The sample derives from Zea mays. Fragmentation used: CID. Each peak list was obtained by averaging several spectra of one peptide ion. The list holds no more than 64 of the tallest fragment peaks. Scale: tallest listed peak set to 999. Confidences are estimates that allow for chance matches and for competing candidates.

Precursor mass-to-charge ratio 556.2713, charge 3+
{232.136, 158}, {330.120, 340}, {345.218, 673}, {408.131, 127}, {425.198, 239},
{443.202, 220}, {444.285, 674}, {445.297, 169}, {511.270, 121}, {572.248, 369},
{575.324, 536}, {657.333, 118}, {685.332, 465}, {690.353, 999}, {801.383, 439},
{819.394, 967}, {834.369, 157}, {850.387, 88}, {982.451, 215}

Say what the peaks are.
y6+	690.353
y7+	819.394
y4+	444.285
y3+	345.218
y5+	575.324
b6+	685.332
y7-H2O+	801.383
b5+	572.248
b3+	330.120
b4-H2O+	425.198
b4+	443.202
y8+	982.451
y4+ isotope	445.297
y2+	232.136
internal YED	408.131
a6+	657.333

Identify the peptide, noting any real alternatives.
EEALELYEDMVLGR
Confidence: firm, 99%

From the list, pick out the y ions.
y2, y3, y4, y5, y6, y7 and y8.

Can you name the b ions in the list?
b3, b4, b5 and b6.

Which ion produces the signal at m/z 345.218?
The ion y3+ gives the peak at m/z 345.218; it corresponds to the last 3 residues (LGR), charge 1+.

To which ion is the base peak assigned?
That peak, m/z 690.353, is y6+: the last 6 residues (DMVLGR), charge 1+.